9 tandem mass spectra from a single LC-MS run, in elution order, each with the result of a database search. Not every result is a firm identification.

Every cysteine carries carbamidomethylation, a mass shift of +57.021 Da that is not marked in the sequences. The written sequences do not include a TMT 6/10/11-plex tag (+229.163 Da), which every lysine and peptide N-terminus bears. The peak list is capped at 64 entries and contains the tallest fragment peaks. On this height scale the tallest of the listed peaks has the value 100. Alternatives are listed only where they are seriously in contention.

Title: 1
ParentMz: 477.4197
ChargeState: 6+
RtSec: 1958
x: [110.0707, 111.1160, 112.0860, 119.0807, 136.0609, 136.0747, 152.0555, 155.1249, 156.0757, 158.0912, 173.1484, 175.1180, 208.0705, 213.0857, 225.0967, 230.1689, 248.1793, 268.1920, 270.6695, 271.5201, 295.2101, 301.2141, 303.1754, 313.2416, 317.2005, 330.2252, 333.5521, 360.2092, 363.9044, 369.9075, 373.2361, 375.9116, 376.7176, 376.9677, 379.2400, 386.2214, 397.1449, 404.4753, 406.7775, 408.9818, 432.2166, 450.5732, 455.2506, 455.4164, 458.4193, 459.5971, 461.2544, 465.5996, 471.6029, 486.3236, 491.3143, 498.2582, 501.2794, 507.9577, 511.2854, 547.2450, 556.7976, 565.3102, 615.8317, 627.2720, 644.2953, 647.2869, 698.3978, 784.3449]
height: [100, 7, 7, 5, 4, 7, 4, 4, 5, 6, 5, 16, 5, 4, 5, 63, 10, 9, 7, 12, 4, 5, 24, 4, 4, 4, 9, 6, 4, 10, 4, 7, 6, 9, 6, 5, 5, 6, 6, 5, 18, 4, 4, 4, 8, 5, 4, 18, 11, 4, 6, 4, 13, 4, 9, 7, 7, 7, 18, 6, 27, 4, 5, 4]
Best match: KRS(ph)VSHGSNHTQKPDEQR selected as M+1 [about even]; else KRSVSHGS(ph)N(deam)HTQKPDEQR [less likely]; else KRSVS(ph)HGSNHTQKPDEQR selected as M+1 [less likely]; else KRSVSHGS(ph)NHTQKPDEQR selected as M+1 [less likely]
Taxon: Homo sapiens
Observed mass: 2858.475 Da (M+1 peak)
Identified fragments, taking the likeliest candidate:
- imm. H, 110.0707
- imm. R-NH3, 112.0860
- y1-NH3, 158.0912
- y1, 175.1180
- PD internal, 213.0857
- SH internal, 225.0967
- whole tag, 230.1689
- y2, 303.1754
- b3-H3PO4++, 406.7775
- y3, 432.2166
- QK internal, 486.3236
- y6++, 501.2794
- y4, 547.2450
- y7-NH3++, 556.7976
- y7++, 565.3102
- y8++, 615.8317
- y5-NH3, 627.2720
- y5, 644.2953
- QKPD internal, 698.3978

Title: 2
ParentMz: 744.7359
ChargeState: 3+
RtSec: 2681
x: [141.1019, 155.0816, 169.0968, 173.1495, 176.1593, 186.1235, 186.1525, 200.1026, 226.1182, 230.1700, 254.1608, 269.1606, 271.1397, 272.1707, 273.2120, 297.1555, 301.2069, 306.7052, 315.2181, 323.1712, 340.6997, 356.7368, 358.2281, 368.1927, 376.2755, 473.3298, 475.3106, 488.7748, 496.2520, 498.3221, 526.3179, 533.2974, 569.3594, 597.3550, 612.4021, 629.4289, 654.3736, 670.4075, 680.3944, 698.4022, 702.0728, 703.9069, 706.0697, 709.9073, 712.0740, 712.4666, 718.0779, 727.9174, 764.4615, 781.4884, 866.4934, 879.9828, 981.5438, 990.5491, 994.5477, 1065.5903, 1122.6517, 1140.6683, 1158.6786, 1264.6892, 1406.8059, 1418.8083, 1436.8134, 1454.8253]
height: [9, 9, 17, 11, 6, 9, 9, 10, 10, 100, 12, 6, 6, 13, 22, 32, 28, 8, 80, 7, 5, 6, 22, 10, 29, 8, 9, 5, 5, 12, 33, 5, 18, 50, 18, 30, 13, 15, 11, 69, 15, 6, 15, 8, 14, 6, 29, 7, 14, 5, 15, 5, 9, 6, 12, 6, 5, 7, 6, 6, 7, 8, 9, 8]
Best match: AGPAATPAQAQAAST(ph)PRK [almost certain]
Formula: C87[13C]8H161N26[15N]2O31P
Theoretical neutral mass: 2231.1829 Da
Taxon: Homo sapiens
Observed mass: 2231.186 Da
Cleavage: one end was not made by the enzyme
Identified fragments:
- PA-CO internal, 141.1019
- GP internal, 155.0816
- PA internal, 169.0968
- AQ internal, 200.1026
- GPA internal, 226.1182
- whole tag, 230.1700
- PR internal, 254.1608
- AQA internal, 271.1397
- a1, 273.2120
- PAQ internal, 297.1555
- b1, 301.2069
- y3-NH3++, 306.7052
- y3++, 315.2181
- y4-H3PO4++, 356.7368
- b2, 358.2281
- PAQA internal, 368.1927
- y1, 376.2755
- PAQAQ internal, 496.2520
- a4, 498.3221
- b4, 526.3179
- a5, 569.3594
- b5, 597.3550
- y3-NH3, 612.4021
- y3, 629.4289
- a6, 670.4075
- b6-H2O, 680.3944
- b6, 698.4022
- prec-H3PO4+++, 712.0740
- y4-H3PO4, 712.4666
- b8, 866.4934
- b17-H3PO4++, 879.9828
- b9, 994.5477
- b10, 1065.5903
- y9-H3PO4, 1140.6683
- b12, 1264.6892
- y12-H3PO4, 1436.8134

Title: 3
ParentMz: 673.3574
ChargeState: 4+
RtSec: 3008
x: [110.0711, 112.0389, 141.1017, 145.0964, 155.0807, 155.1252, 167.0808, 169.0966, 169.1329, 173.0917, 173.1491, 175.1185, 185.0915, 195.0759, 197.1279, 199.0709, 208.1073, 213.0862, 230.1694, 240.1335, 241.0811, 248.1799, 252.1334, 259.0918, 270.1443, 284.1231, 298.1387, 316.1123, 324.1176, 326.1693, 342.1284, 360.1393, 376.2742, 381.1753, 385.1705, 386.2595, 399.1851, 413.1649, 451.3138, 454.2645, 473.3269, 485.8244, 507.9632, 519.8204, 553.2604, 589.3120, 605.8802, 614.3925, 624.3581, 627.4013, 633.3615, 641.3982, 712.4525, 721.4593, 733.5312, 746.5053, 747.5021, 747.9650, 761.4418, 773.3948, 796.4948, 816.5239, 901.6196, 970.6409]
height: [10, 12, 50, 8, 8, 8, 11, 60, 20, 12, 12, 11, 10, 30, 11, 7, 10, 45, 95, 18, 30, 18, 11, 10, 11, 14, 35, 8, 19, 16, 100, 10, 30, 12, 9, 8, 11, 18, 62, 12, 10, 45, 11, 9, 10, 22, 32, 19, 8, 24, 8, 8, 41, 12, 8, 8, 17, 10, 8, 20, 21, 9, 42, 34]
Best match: QSSGPSSS(ph)PAAAAAPEKPGPK selected as M+1 [about even]; else QSSGPSS(ph)SPAAAAAPEKPGPK selected as M+1 [less likely]
The site of the modification is ambiguous.
Observed mass: 2689.400 Da (M+1 peak)
Identified fragments, taking the likeliest candidate:
- whole tag, 230.1694
- y1, 376.2742
- y2, 473.3269
- b4, 589.3120
- y7++, 605.8802
- y4, 627.4013
- y8++, 641.3982
- b6, 773.3948

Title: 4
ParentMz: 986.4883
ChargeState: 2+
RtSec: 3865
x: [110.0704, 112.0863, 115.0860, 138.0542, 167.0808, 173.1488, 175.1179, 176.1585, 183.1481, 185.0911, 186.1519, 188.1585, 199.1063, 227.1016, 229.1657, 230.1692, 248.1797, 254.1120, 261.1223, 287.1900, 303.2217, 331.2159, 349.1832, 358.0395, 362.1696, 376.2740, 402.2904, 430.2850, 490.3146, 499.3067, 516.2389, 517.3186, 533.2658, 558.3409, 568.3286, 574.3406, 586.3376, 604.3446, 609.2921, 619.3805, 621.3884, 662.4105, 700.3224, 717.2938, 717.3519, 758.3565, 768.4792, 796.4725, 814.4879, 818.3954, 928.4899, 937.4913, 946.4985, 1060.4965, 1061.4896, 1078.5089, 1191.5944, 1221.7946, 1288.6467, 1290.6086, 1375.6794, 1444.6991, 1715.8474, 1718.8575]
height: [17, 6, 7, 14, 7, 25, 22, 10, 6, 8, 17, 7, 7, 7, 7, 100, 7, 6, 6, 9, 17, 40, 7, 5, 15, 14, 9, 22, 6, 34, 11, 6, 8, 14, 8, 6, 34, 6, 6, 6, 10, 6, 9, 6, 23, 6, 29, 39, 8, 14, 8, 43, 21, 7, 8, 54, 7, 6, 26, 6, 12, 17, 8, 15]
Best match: TVSS(ph)PIPYTPSPSSSR [more likely than not]; else TVS(ph)SPIPYTPSPSSSR [less likely]
The site of the modification is ambiguous.
Taxon: Homo sapiens
Observed mass: 1970.962 Da
Identified fragments, taking the likeliest candidate:
- imm. R-NH3, 112.0863
- PS-H2O internal, 167.0808
- y1, 175.1179
- PS internal, 185.0911
- TP internal, 199.1063
- whole tag, 230.1692
- PY internal, 261.1223
- a1, 303.2217
- b1, 331.2159
- y3, 349.1832
- PYT internal, 362.1696
- a2, 402.2904
- b2, 430.2850
- b3-H2O, 499.3067
- y5-NH3, 516.2389
- b3, 517.3186
- y5, 533.2658
- b4-H3PO4, 586.3376
- y7-NH3, 700.3224
- y7, 717.3519
- b6-H3PO4, 796.4725
- y8, 818.3954
- prec-H3PO4++, 937.4913
- y10-H2O, 1060.4965
- y10-NH3, 1061.4896
- y10, 1078.5089
- y11, 1191.5944
- y12, 1288.6467
- y14-H3PO4, 1444.6991

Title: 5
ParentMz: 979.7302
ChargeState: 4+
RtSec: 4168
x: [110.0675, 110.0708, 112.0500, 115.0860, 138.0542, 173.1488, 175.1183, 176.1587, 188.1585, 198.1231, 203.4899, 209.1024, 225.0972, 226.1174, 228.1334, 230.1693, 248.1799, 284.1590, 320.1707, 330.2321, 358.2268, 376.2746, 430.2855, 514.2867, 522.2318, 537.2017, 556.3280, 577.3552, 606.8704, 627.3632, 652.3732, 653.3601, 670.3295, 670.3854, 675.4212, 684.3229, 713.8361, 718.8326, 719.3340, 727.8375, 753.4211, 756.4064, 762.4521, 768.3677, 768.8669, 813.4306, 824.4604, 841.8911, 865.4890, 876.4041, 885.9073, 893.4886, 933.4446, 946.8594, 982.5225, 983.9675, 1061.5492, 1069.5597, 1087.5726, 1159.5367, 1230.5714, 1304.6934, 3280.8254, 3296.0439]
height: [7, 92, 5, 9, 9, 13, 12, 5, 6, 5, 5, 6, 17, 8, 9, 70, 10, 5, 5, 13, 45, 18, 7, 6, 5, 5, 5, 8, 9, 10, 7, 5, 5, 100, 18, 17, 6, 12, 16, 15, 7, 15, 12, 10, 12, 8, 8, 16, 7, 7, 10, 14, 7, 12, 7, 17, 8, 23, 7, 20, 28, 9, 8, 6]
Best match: QPTAEGSGSDAHSVESLTAQNLSLHSGTAT(ph)PPLTSR selected as M+2 [highly likely]
Formula: C157[13C]4H263N47[15N]O63P
Theoretical neutral mass: 3912.8694 Da
Taxon: Homo sapiens
Observed mass: 3914.892 Da (M+2 peak)
Identified fragments:
- imm. H, 110.0708
- y1, 175.1183
- AH internal, 209.1024
- HS internal, 225.0972
- NL internal, 228.1334
- whole tag, 230.1693
- a1, 330.2321
- b1, 358.2268
- b3, 556.3280
- b4, 627.3632
- y6-H2O, 652.3732
- y6-NH3, 653.3601
- y6, 670.3854
- b12++, 684.3229
- b13-H2O++, 718.8326
- b13-H2O++ iso1, 719.3340
- b13++, 727.8375
- y7-H3PO4, 753.4211
- b5, 756.4064
- b14-H2O++, 768.3677
- b14-H2O++ iso1, 768.8669
- b6, 813.4306
- y8-H3PO4, 824.4604
- b15++, 841.8911
- b16-H2O++, 876.4041
- b17-NH3++, 933.4446
- y10-H3PO4, 982.5225
- b18-NH3++, 983.9675
- y11-H3PO4, 1069.5597
- b10, 1159.5367
- b11, 1230.5714

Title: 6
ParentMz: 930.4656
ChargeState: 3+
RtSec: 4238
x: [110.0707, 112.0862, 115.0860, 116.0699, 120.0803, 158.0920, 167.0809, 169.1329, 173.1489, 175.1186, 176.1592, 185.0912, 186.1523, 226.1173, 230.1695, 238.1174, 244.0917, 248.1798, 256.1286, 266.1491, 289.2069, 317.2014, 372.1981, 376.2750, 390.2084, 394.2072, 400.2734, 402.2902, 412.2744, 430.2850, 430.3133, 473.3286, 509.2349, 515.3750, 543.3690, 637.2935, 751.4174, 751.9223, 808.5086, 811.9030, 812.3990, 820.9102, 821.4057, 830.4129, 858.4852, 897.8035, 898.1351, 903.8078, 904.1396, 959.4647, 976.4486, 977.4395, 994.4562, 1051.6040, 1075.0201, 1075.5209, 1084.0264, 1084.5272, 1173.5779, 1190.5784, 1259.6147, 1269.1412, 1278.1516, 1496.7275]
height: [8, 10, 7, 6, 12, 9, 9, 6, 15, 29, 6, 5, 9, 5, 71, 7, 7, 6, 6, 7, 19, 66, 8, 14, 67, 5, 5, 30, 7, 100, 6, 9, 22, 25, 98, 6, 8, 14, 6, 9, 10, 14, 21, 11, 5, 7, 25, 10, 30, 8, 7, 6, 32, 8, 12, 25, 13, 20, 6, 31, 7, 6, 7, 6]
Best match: SLLPPAQDQPRS(ph)PVPSAFSDQSR [highly likely]
Formula: C115[13C]4H191N33[15N]O41P
Theoretical neutral mass: 2788.3748 Da
Taxon: Homo sapiens
Observed mass: 2788.375 Da
Cleavage: one end was not made by the enzyme
Identified fragments:
- imm. R-NH3, 112.0862
- imm. F, 120.0803
- y1-NH3, 158.0920
- PS-H2O internal, 167.0809
- y1, 175.1186
- PS internal, 185.0912
- QP internal, 226.1173
- whole tag, 230.1695
- PSA-H2O internal, 238.1174
- QD internal, 244.0917
- PSA internal, 256.1286
- PPA internal, 266.1491
- a1, 289.2069
- b1, 317.2014
- y3-H2O, 372.1981
- y3, 390.2084
- PPAQ internal, 394.2072
- a2, 402.2902
- b2-H2O, 412.2744
- b2, 430.2850
- PPAQD internal, 509.2349
- a3, 515.3750
- b3, 543.3690
- PPAQDQ internal, 637.2935
- b12-H3PO4++, 751.4174
- b12-H3PO4++ iso1, 751.9223
- b6, 808.5086
- y15-H3PO4++, 820.9102
- y15-H3PO4++ iso1, 821.4057
- prec-H3PO4+++, 897.8035
- y9-H2O, 976.4486
- y9, 994.4562
- b8, 1051.6040
- y20-H3PO4++, 1075.0201
- y10-H2O, 1075.5209
- y11, 1190.5784

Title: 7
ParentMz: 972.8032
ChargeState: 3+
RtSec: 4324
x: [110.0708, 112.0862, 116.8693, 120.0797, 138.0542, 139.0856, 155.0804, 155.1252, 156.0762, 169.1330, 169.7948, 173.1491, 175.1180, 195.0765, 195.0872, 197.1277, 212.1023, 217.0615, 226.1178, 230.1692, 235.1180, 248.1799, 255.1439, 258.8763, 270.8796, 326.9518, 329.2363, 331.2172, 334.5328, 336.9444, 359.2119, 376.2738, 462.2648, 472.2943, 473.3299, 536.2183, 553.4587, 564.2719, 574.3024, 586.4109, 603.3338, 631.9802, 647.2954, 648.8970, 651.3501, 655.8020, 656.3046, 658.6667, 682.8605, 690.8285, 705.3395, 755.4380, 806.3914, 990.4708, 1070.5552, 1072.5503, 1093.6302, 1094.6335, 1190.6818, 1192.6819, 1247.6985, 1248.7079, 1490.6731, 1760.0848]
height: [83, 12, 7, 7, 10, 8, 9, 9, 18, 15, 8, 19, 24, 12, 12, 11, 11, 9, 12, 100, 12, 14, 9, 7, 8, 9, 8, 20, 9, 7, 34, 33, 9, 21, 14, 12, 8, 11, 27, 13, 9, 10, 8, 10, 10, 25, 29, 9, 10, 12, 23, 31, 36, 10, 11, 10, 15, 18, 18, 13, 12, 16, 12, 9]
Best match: ESQMTPSHGGS(ph)PVGPPQLPIM(ox)SSLR selected as M+1 [highly likely]
Formula: C118[13C]4H201N33[15N]O42PS2
Theoretical neutral mass: 2914.3921 Da
Taxon: Homo sapiens
Observed mass: 2915.388 Da (M+1 peak)
Identified fragments:
- imm. H, 110.0708
- imm. R-NH3, 112.0862
- y1, 175.1180
- whole tag, 230.1692
- a1, 331.2172
- b1, 359.2119
- y4, 462.2648
- b8++, 564.2719
- b3, 574.3024
- b11-H3PO4++, 655.8020
- b11-H3PO4++ iso1, 656.3046
- b4, 705.3395
- y7-CH4SO, 755.4380
- b5, 806.3914
- b7, 990.4708
- y10-CH4SO, 1093.6302
- y10-CH4SO iso1, 1094.6335
- y11-CH4SO, 1190.6818
- y12-CH4SO, 1247.6985
- y12-CH4SO iso1, 1248.7079

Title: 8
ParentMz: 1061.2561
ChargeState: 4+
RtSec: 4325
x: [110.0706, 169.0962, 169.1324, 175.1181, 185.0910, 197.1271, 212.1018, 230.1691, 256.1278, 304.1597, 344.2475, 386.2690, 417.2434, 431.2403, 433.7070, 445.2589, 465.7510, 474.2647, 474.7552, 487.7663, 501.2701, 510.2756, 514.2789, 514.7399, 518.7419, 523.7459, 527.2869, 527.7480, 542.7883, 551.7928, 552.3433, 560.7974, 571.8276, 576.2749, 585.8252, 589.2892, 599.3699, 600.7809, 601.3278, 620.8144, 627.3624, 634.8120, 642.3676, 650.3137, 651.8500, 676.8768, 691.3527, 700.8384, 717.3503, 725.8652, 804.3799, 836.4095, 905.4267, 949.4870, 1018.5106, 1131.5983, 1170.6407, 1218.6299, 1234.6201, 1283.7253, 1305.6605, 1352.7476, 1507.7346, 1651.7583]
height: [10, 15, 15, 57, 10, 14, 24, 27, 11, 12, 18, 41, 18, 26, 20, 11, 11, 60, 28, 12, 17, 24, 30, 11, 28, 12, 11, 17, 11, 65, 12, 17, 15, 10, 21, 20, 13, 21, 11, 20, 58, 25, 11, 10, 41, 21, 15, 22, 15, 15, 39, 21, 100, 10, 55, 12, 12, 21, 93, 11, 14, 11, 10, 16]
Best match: RPS(ph)FSSTPVISPAPNSTPANSNTNSN(deam)SSLITSQDAVER selected as M+1 [less likely]; else RPSFSST(ph)PVISPAPNSTPANSNTNSNSSLITSQDAVER selected as M+2 [less likely]; else RPS(ph)FSSTPVISPAPN(deam)STPANSNTNSNSSLITSQDAVER selected as M+1 [less likely]; else RPS(ph)FSSTPVISPAPNSTPANSN(deam)TNSNSSLITSQDAVER selected as M+1 [less likely]
Observed mass: 4240.995 Da (M+1 peak)
Identified fragments, taking the likeliest candidate:
- PA internal, 169.0962
- PV-CO internal, 169.1324
- y1, 175.1181
- SP internal, 185.0910
- PV internal, 197.1271
- PN internal, 212.1018
- whole tag, 230.1691
- SPA internal, 256.1278
- y2, 304.1597
- b1, 386.2690
- b5-H2O++, 433.7070
- y4, 474.2647
- b7-H3PO4++, 487.7663
- b7-H2O++, 527.7480
- b3-H3PO4, 552.3433
- b8-H2O++, 576.2749
- b9-H3PO4++, 585.8252
- y5, 589.2892
- b9++, 634.8120
- b10-H3PO4++, 642.3676
- b3, 650.3137
- b10++, 691.3527
- y6, 717.3503
- b11-H2O++, 725.8652
- y7, 804.3799
- y8, 905.4267
- y9, 1018.5106
- y10, 1131.5983
- b9-H3PO4, 1170.6407
- y11, 1218.6299
- b10-H3PO4, 1283.7253
- y12, 1305.6605

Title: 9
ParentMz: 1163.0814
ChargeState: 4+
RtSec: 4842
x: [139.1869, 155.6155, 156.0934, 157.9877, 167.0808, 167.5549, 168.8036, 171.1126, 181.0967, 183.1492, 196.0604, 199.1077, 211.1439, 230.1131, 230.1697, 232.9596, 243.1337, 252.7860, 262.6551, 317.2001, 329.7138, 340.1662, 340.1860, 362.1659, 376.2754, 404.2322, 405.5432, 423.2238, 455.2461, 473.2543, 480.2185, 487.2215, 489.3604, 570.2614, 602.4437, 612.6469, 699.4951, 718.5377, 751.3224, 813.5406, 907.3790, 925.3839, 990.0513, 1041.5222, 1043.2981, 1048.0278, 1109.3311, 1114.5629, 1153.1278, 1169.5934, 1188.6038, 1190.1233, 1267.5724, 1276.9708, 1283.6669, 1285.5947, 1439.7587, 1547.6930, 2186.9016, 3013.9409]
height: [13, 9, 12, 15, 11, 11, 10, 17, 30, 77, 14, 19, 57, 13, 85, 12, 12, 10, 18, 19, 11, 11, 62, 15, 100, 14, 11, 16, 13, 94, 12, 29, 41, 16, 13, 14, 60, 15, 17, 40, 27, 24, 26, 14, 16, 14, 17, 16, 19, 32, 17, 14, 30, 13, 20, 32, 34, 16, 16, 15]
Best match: SSS(ph)PTSSLTQPIEM(ox)PTLSSSPTEERPTVGPGQQDNPLLK selected as M+1 [more likely than not]
Observed mass: 4648.296 Da (M+1 peak)
Identified fragments:
- whole tag, 230.1697
- b1, 317.2001
- PIE internal, 340.1860
- y1, 376.2754
- b2, 404.2322
- b3-H3PO4, 473.2543
- PIEM(ox) internal, 487.2215
- y2, 489.3604
- y3, 602.4437
- y4, 699.4951
- b5-H2O, 751.3224
- y5, 813.5406
- b7-H2O, 925.3839
- y19++, 1153.1278
- b10-H2O, 1267.5724
- y22++, 1283.6669
- b10, 1285.5947

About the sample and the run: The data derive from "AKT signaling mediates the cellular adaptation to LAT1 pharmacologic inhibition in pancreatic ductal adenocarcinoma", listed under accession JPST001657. The sample was taken from Homo sapiens. enzyme=trypsin. Data were collected on Q Exactive.